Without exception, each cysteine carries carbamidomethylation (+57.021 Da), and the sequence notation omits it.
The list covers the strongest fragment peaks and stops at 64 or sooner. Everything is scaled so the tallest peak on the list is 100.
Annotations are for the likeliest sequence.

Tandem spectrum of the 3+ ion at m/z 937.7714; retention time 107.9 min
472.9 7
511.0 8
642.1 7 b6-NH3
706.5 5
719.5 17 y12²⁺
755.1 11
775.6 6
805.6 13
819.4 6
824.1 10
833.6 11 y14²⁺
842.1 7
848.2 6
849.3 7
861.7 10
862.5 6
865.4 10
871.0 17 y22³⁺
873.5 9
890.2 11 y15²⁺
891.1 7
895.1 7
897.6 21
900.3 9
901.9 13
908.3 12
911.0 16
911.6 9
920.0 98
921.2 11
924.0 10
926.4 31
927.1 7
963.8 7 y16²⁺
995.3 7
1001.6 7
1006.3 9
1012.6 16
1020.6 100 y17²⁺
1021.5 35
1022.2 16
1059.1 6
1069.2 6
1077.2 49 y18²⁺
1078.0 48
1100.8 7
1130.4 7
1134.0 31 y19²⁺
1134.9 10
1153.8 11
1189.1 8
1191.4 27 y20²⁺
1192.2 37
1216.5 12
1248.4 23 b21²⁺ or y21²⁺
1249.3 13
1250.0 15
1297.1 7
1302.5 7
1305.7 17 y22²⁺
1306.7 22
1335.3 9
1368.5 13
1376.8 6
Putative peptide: SNNDDLINFIDLLNNRDDDDYIGK (probable, 90%)
Modified residues: none | Mass error: -2.5 ppm | Cleavages seen: 9 of 23 | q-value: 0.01 | Precursor neutral mass: 2810.292 Da | Stretches of unproven order: S1-N2, N3-D4, D11-L12, L13-K24

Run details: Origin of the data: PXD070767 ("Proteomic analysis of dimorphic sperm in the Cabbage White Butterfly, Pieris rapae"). Sample origin: Pieris rapae rapae. Sperm from ejaculatory duct separated by panning in PBS with protease inhibitor, pelleted; tryptic peptides on 50 cm PepMap C18, 240 min gradient, Orbitrap Fusion Lumos DDA positive mode, CID MS2; label-free quantification in Proteome Discoverer 2.4. Recorded for this sample: health: wild-caught adult male. The digestion used trypsin. Spectra from Orbitrap Fusion Lumos, fragmentation method CID. Fragment tolerance: 0.5 m/z.